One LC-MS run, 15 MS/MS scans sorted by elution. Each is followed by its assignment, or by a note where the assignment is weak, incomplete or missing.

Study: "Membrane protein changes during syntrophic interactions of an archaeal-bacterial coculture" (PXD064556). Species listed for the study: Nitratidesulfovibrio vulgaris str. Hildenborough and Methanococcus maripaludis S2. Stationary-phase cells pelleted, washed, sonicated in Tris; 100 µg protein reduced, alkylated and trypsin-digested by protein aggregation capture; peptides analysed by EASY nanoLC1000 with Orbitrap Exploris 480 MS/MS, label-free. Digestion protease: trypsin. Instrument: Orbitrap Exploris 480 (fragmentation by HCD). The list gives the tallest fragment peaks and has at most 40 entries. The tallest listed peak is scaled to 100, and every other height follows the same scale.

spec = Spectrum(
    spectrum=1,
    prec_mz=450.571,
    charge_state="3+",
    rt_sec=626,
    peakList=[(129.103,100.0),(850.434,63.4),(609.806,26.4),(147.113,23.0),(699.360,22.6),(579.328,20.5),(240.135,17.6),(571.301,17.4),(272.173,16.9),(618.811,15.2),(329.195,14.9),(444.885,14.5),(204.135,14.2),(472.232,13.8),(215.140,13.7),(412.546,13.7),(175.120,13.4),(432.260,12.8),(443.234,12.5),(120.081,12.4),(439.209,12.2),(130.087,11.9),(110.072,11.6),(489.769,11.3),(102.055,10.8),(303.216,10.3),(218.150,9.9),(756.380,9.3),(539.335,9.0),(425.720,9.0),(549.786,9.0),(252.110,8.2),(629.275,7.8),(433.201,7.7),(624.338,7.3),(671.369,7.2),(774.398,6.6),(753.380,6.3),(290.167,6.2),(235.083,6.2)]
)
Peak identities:
* 147.113 = y1 +K
* 218.150 = y2 +A
* 624.338 = y6
* 753.380 = y7 +E
* 850.434 = y8 +P
* 425.720 = y8^2
* 489.769 = y9^2 +K
* 618.811 = y11^2 +EE
* 129.103 = y1-H2O
* 130.087 = y1-NH3
* 609.806 = y11-H2O^2
* 215.140 = a2
* 102.055 = imm(E)
Putative IDs:
#1 IEEKPEGSYVAK - 99%
Share of listed intensity explained: 48% | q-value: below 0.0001 | Protein: Phosphoribosyl-ATP pyrophosphatase (hisE, P62348) | Location: 15-26

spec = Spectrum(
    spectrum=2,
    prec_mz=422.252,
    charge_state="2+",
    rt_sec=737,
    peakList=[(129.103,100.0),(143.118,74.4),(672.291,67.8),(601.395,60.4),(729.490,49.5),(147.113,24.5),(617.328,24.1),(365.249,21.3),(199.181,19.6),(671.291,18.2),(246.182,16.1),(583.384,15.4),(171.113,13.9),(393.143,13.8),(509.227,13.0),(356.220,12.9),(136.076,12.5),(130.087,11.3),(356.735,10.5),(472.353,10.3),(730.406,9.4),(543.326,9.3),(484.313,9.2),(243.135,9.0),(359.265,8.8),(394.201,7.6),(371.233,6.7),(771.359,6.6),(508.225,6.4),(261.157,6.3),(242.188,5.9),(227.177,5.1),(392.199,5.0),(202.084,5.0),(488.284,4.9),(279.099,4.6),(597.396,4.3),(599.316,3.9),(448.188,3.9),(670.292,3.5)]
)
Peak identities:
* 147.113 = y1 +K
* 261.157 = y2 +N
* 488.284 = y4 +NL
* 617.328 = y5 +E
* 730.406 = y6 +I
* 227.177 = b2 +II
* 356.220 = b3 +E
* 129.103 = y1-H2O
* 130.087 = y1-NH3
* 599.316 = y5-H2O
* 199.181 = a2
Putative IDs:
#1 IIENLNK - 60%
#2 IIENIGGK - 30%

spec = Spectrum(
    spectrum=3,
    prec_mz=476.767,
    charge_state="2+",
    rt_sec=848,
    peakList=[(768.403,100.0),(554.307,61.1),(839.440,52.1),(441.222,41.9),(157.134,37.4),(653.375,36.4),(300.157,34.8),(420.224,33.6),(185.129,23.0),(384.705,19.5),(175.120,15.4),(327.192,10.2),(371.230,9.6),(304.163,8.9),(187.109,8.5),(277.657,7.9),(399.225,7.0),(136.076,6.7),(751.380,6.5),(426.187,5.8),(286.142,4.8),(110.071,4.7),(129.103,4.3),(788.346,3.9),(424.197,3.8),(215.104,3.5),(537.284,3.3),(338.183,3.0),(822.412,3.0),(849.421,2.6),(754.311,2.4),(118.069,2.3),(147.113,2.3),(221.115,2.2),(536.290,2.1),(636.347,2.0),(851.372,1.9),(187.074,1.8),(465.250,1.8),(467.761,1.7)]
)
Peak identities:
* 175.120 = y1 +R
* 304.163 = y2 +E
* 441.222 = y3 +H
* 554.307 = y4 +L
* 277.657 = y4^2
* 653.375 = y5 +V
* 327.192 = y5^2
* 768.403 = y6 +D
* 384.705 = y6^2
* 839.440 = y7 +A
* 420.224 = y7^2
* 185.129 = b2 +LA
* 300.157 = b3 +D
* 399.225 = b4 +V
* 424.197 = y3-NH3
* 537.284 = y4-NH3
* 636.347 = y5-NH3
* 751.380 = y6-NH3
* 822.412 = y7-NH3
* 157.134 = a2
* 371.230 = a4
* 467.761 = prec-H2O^2
* 187.074 = internal AD
* 187.109 = internal DV-CO
* 215.104 = internal DV
* 286.142 = internal ADV
* 465.250 = internal DVLH
* 110.071 = imm(H)
Putative IDs:
#1 LADVLHER - 99%
Share of listed intensity explained: 93% | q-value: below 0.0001 | Protein: Chaperone protein ClpB (clpB, Q72AW6) | Location: 567-574

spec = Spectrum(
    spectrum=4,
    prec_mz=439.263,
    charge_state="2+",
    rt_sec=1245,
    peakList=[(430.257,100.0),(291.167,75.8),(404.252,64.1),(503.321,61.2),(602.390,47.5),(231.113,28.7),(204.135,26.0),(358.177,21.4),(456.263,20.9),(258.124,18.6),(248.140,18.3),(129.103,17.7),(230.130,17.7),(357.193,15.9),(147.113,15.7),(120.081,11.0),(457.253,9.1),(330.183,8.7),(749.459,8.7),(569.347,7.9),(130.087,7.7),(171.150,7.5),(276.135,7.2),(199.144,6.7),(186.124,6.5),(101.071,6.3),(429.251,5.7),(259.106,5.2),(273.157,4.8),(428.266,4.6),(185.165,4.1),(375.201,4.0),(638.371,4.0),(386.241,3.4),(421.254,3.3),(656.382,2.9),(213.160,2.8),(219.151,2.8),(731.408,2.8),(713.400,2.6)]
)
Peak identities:
* 147.113 = y1 +K
* 204.135 = y2 +G
* 291.167 = y3 +S
* 404.252 = y4 +I
* 503.321 = y5 +V
* 602.390 = y6 +V
* 749.459 = y7 +F
* 276.135 = b2 +QF
* 375.201 = b3 +V
* 731.408 = b7
* 129.103 = y1-H2O
* 130.087 = y1-NH3
* 186.124 = y2-H2O
* 273.157 = y3-H2O
* 386.241 = y4-H2O
* 258.124 = b2-H2O
* 259.106 = b2-NH3
* 357.193 = b3-H2O
* 358.177 = b3-NH3
* 456.263 = b4-H2O
* 569.347 = b5-H2O
* 656.382 = b6-H2O
* 713.400 = b7-H2O
* 101.071 = a1
* 248.140 = a2
* 430.257 = prec-H2O^2
* 171.150 = internal VV-CO
* 185.165 = internal VI-CO
* 199.144 = internal VV
* 213.160 = internal VI
* 120.081 = imm(F)
Putative IDs:
#1 QFVVISGK - 99%
Share of listed intensity explained: 88% | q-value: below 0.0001 | Protein: Iron-sulfur cluster-binding/ATPase domain protein (DVU_2103, Q72A94) | Location: 3-10

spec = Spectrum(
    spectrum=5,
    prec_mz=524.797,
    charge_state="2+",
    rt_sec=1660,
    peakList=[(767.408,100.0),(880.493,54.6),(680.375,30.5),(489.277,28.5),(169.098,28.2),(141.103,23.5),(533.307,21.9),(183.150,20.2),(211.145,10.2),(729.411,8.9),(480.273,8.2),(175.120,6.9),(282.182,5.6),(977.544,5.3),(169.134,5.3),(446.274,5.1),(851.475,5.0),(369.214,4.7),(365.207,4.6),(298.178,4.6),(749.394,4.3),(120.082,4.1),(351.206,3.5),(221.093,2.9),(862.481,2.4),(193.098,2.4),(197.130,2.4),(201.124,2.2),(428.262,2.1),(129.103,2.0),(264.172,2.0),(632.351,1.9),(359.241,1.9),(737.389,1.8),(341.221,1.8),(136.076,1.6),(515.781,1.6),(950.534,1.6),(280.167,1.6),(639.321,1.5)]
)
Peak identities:
* 175.120 = y1 +R
* 359.241 = y3 +AL
* 446.274 = y4 +S
* 533.307 = y5 +S
* 680.375 = y6 +F
* 767.408 = y7 +S
* 880.493 = y8 +L
* 977.544 = y9 +P
* 489.277 = y9^2
* 169.098 = b2 +AP
* 282.182 = b3 +L
* 369.214 = b4 +S
* 428.262 = y4-H2O
* 749.394 = y7-H2O
* 862.481 = y8-H2O
* 480.273 = y9-H2O^2
* 264.172 = b3-H2O
* 351.206 = b4-H2O
* 141.103 = a2
* 341.221 = a4
* 183.150 = internal PL-CO
* 201.124 = internal LS
* 211.145 = internal PL
* 280.167 = internal PLS-H2O
* 298.178 = internal PLS
* 120.082 = imm(F)
Putative IDs:
#1 APLSFSSALR - 99%
Share of listed intensity explained: 90% | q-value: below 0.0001 | Protein: DNA-directed RNA polymerase subunit Rpo3 (rpoD, Q6LXM8) | Location: 7-16

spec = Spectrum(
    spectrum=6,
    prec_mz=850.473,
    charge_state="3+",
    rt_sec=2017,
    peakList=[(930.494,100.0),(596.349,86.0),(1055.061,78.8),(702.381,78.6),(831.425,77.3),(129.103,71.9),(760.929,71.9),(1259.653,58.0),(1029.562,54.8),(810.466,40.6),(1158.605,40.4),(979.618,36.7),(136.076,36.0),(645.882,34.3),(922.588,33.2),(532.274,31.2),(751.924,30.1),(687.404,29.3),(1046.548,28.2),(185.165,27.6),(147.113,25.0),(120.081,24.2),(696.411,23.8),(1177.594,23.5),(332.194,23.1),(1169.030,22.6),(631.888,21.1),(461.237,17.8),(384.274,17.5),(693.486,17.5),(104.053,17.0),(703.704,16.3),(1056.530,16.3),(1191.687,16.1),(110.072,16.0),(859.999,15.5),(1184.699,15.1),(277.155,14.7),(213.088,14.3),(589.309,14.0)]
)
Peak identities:
* 147.113 = y1 +K
* 332.194 = y3 +GQ
* 461.237 = y4 +E
* 532.274 = y5 +A
* 702.381 = y7 +GL
* 831.425 = y8 +E
* 930.494 = y9 +V
* 1029.562 = y10 +V
* 1158.605 = y11 +E
* 1259.653 = y12 +T
* 384.274 = b3 +RVK
* 693.486 = b6 +PVL
* 922.588 = b9 +GTA
* 979.618 = b10 +G
* 1191.687 = b12 +PD
* 596.349 = b12^2
* 645.882 = b13^2 +V
* 696.411 = b14^2 +T
* 760.929 = b15^2 +E
* 810.466 = b16^2 +V
* 859.999 = b17^2 +V
* 129.103 = y1-H2O
* 120.081 = b2-NH3^2
* 687.404 = b14-H2O^2
* 751.924 = b15-H2O^2
* 213.088 = internal PD
Putative IDs:
#1 RVKPVLGTAGPDVTEVVEGLAEGQK - 99%
Share of listed intensity explained: 75% | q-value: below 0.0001 | Protein: Efflux transporter, RND family, MFP subunit (DVU_2439, Q729B3) | Location: 371-395

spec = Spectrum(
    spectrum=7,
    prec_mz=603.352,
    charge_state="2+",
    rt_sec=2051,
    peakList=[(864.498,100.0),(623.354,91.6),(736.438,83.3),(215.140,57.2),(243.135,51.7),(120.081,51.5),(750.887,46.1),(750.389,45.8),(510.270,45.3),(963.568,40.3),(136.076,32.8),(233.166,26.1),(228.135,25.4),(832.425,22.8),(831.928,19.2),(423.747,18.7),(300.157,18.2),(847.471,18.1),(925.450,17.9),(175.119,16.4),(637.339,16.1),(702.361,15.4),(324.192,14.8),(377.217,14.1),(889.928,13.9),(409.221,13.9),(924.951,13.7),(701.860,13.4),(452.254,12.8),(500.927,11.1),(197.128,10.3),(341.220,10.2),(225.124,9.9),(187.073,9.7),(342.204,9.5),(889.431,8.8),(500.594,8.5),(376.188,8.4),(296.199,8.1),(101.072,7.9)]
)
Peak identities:
* 175.119 = y1 +R
* 409.221 = y3 +AY
* 510.270 = y4 +T
* 623.354 = y5 +L
* 736.438 = y6 +I
* 864.498 = y7 +Q
* 963.568 = y8 +V
* 243.135 = b2 +EL
* 342.204 = b3 +V
* 847.471 = y7-NH3
* 423.747 = y7-H2O^2
* 225.124 = b2-H2O
* 324.192 = b3-H2O
* 452.254 = b4-H2O
* 215.140 = a2
* 228.135 = internal VQ
* 341.220 = internal LVQ
* 101.072 = imm(Q)
* 136.076 = imm(Y)
Putative IDs:
#1 ELVQILTAYR - 99%
Share of listed intensity explained: 62% | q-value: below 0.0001 | Protein: ThiH protein (thiH, Q72AA4) | Location: 277-286

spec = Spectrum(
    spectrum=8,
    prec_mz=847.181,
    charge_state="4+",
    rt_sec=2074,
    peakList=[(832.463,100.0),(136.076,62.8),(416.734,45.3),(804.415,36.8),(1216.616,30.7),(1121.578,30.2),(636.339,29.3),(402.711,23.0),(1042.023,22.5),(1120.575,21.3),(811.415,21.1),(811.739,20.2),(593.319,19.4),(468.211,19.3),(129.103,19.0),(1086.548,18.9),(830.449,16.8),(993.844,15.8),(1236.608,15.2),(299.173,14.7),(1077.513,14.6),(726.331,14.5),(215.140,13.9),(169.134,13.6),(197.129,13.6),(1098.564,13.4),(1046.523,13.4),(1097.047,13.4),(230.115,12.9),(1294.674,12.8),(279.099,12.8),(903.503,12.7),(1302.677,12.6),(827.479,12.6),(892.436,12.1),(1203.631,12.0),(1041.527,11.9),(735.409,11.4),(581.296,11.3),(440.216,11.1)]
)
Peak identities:
* 593.319 = y5
* 804.415 = y7 +PN
* 402.711 = y7^2
* 1077.513 = y10 +SGE
* 1046.523 = y20^2
* 1097.047 = y21^2 +T
* 1216.616 = y24^2 +PAA
* 811.415 = y24^3
* 892.436 = y27^3 +AGD
* 1086.548 = y33^3
* 299.173 = b3 +QGI
* 1294.674 = b14
* 468.211 = b5-NH3
* 581.296 = b6-NH3
Putative IDs:
#1 QGIADLLAGDPAATWDTGKGVVTASGEPNPHSPR - 90%
Share of listed intensity explained: 31% | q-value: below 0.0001 | Protein: DUF2134 domain-containing protein (DVU_3344, Q725T0) | Location: 285-318

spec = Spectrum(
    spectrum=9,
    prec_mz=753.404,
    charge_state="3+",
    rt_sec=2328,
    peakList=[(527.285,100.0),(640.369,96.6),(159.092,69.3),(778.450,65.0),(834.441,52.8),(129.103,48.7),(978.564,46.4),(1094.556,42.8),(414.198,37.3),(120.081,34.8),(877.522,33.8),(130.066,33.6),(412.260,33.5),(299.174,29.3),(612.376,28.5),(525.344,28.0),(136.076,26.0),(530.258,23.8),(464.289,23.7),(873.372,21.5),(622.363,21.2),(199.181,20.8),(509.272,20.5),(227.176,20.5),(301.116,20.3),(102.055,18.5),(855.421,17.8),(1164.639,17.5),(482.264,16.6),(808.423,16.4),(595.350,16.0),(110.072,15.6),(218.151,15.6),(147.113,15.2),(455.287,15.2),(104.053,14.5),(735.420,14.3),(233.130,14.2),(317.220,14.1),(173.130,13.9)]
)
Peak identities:
* 147.113 = y1 +K
* 218.151 = y2 +A
* 317.220 = y3 +V
* 464.289 = y4 +F
* 778.450 = y7 +SQV
* 877.522 = y8 +V
* 978.564 = y9 +T
* 1164.639 = y10 +W
* 834.441 = b7
* 1094.556 = b9 +PY
* 129.103 = y1-H2O
* 102.055 = imm(E)
* 120.081 = imm(F)
* 136.076 = imm(Y)
* 159.092 = imm(W)
Putative IDs:
#1 KQITFSEPYWTVSQVFVAK - 99%
Share of listed intensity explained: 43% | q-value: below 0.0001 | Protein: Amino acid ABC transporter, periplasmic amino acid-binding protein (DVU_0386, Q72F29) | Location: 101-119

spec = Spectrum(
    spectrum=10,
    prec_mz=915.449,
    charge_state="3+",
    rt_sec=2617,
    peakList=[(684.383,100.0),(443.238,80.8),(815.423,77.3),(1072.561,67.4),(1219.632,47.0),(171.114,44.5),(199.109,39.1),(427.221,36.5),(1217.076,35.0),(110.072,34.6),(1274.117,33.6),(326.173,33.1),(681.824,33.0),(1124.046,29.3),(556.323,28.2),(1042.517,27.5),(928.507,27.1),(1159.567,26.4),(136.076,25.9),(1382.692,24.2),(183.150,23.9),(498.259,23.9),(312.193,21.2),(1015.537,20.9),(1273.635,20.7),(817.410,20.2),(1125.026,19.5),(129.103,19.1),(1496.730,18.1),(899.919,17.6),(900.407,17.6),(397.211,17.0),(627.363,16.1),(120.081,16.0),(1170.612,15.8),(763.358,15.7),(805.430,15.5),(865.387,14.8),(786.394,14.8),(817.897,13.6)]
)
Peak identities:
* 443.238 = y4
* 556.323 = y5 +L
* 627.363 = y6 +A
* 684.383 = y7 +G
* 815.423 = y8 +M
* 928.507 = y9 +L
* 1015.537 = y10 +S
* 1072.561 = y11 +G
* 1219.632 = y12 +F
* 1382.692 = y13 +Y
* 1496.730 = y14 +N
* 817.410 = y15^2 +H
* 1042.517 = y19^2
* 1124.046 = y20^2 +Y
* 1159.567 = y21^2 +A
* 1217.076 = y22^2 +D
* 199.109 = b2 +TP
* 312.193 = b3 +L
* 427.221 = b4 +D
* 498.259 = b5 +A
* 681.824 = b12^2
* 763.358 = b13^2 +Y
* 899.919 = b16-H2O^2
* 900.407 = b16-NH3^2
* 171.114 = a2
* 326.173 = internal PLD
* 397.211 = internal PLDA
* 110.072 = imm(H)
* 120.081 = imm(F)
* 136.076 = imm(Y)
Putative IDs:
#1 TPLDAYSLSYHNYFGSLMGALPNGR - 99%
Share of listed intensity explained: 84% | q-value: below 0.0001 | Protein: Formate acetyltransferase, putative (DVU_2272, Q729S7) | Location: 664-688

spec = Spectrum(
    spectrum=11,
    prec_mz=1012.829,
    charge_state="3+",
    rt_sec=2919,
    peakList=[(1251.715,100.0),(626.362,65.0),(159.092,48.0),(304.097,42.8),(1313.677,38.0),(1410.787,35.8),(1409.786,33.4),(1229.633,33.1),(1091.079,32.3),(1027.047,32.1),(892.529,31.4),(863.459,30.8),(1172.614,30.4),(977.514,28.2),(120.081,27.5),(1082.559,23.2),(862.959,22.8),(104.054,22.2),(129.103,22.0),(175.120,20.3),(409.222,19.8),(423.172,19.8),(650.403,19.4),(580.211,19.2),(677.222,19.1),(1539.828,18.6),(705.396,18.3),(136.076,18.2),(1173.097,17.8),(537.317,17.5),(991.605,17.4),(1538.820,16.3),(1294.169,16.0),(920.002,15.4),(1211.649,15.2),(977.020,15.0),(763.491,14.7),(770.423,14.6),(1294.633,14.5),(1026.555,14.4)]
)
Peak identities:
* 175.120 = y1 +R
* 409.222 = y3 +YA
* 537.317 = y4 +K
* 650.403 = y5 +L
* 763.491 = y6 +I
* 892.529 = y7 +E
* 991.605 = y8 +V
* 1251.715 = y10 +PY
* 626.362 = y10^2
* 1409.786 = y12 +GT
* 705.396 = y12^2
* 1538.820 = y13 +E
* 862.959 = y14^2 +W
* 977.020 = y16^2 +DI
* 1026.555 = y17^2 +V
* 304.097 = b3 +MGD
* 580.211 = b5 +FE
* 677.222 = b6-NH3
* 104.054 = imm(M)
* 120.081 = imm(F)
* 136.076 = imm(Y)
* 159.092 = imm(W)
* 863.459 = y14^2+i
* 977.514 = y16^2+i
* 1410.787 = y12+i
* 1539.828 = y13+i
Putative IDs:
#1 MGDFENYQVDIWEGTPYVEILKYAR - 99%
Share of listed intensity explained: 69% | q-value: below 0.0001 | Protein: Universal stress protein family (DVU_0261, Q72FF3) | Location: 235-259

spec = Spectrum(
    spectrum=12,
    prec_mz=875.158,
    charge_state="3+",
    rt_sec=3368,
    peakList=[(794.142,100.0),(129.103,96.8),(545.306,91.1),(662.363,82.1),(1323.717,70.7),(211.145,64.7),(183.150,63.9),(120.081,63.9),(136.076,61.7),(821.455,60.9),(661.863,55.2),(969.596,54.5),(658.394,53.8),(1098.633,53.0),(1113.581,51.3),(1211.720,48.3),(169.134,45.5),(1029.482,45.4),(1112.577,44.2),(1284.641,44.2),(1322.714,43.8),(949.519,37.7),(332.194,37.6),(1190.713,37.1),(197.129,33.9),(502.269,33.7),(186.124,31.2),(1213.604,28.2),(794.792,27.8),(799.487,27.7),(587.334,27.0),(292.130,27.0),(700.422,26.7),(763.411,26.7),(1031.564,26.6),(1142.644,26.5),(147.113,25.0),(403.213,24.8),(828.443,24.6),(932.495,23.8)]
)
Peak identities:
* 403.213 = y3 +PMR
* 587.334 = y5 +AI
* 700.422 = y6 +L
* 799.487 = y7 +V
* 969.596 = y9 +GL
* 1098.633 = y10 +E
* 1211.720 = y11 +L
* 1029.482 = b10
* 1213.604 = b12 +IA
* 1284.641 = b13 +A
* 763.411 = b15^2 +KL
Putative IDs:
#1 MDALRNAAADIAAKLEGLVLAIPMR - 90%
Share of listed intensity explained: 22% | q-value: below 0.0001 | Protein: Large ribosomal subunit protein bL9 (rplI, Q72DH1) | Location: 58-82

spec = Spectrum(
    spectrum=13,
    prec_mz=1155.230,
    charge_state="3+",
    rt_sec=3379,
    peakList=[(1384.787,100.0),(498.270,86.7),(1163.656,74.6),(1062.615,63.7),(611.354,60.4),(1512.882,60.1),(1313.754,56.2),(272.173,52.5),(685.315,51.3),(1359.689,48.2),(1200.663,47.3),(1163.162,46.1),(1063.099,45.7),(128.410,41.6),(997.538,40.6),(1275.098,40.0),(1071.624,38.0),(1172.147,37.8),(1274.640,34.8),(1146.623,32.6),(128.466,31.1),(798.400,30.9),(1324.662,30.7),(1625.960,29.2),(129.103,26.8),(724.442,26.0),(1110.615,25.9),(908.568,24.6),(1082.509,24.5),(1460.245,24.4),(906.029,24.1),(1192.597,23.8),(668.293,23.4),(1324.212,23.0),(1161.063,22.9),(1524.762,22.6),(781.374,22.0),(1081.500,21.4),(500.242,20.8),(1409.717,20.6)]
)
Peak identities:
* 1161.063 = y20^2
* 1274.640 = y22^2 +NL
* 1359.689 = y24^2 +AV
Putative IDs:
#1 MEGVETVAVNLATEVMDVTWDDRTDLDAIVR - 60%

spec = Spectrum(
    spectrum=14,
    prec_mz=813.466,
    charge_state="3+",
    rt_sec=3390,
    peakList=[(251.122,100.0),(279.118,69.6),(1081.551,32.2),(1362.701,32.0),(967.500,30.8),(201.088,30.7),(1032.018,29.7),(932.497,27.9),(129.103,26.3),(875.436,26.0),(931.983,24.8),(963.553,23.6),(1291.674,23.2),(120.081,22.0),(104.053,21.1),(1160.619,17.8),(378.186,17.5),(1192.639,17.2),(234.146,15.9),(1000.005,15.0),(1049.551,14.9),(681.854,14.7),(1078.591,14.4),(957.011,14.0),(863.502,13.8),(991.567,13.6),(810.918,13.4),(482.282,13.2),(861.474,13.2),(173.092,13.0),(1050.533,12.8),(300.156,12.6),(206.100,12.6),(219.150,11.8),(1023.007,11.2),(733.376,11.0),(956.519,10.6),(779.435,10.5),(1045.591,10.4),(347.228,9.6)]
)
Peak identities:
* 863.502 = y7
* 991.567 = y9 +GA
* 1078.591 = y10 +S
* 1192.639 = y11 +N
* 779.435 = b8
* 963.553 = b10 +LA
Putative IDs:
#1 IPPETAGILAIAVNSGAYIAEIVR - 90%
Share of listed intensity explained: 11% | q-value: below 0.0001 | Protein: Putative glutamine transport system permease protein GlnP (glnP, Q72FV7) | Location: 88-111
Apparently also in the isolation window: M[Oxidation]FVEALEEIAMDIAKEAADLSK (3+, m/z 814.08): y2 234.146, y3 347.228, y7 733.376, y8 861.474, y10 1045.591, y11 1160.619, y13 1362.701

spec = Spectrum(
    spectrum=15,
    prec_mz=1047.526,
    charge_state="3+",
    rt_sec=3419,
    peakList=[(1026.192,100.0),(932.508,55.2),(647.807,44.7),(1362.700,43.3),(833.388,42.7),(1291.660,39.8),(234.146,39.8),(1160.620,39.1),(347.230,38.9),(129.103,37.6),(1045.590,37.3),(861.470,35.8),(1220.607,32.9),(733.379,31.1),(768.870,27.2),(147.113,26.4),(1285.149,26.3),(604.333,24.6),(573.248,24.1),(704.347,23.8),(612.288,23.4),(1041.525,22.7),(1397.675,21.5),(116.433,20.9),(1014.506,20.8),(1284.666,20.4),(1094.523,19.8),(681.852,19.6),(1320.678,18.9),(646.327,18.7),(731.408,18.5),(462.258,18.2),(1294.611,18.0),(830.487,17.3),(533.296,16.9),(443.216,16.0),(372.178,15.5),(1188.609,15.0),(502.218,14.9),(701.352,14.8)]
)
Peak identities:
* 147.113 = y1 +K
* 234.146 = y2 +S
* 347.230 = y3 +L
* 462.258 = y4 +D
* 533.296 = y5 +A
* 604.333 = y6 +A
* 733.379 = y7 +E
* 861.470 = y8 +K
* 932.508 = y9 +A
* 1045.590 = y10 +I
* 1160.620 = y11 +D
* 1291.660 = y12 +M
* 1362.700 = y13 +A
* 681.852 = y13^2
* 1220.607 = y22^2
* 1284.666 = y23^2 +K
* 502.218 = b5
* 573.248 = b6 +A
* 701.352 = b7 +K
* 1094.523 = b10 +M[Oxidation]FV
* 612.288 = b11^2 +E
* 1294.611 = b12 +A
* 647.807 = b12^2
* 704.347 = b13^2 +L
* 768.870 = b14^2 +E
* 833.388 = b15^2 +E
* 1397.675 = b26^2
* 129.103 = y1-H2O
* 1188.609 = y22-CH4SO^2
* 1026.192 = prec-CH4SO^3
* 1041.525 = prec-H2O^3
* 372.178 = internal LEE
* 443.216 = internal EALE
Putative IDs:
#1 VSEDAAKM[Oxidation]FVEALEEIAMDIAKEAADLSK - 99%
Share of listed intensity explained: 88% | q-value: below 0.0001 | Protein: Archaeal histone A (HMmA, Q6M085) | Location: 21-49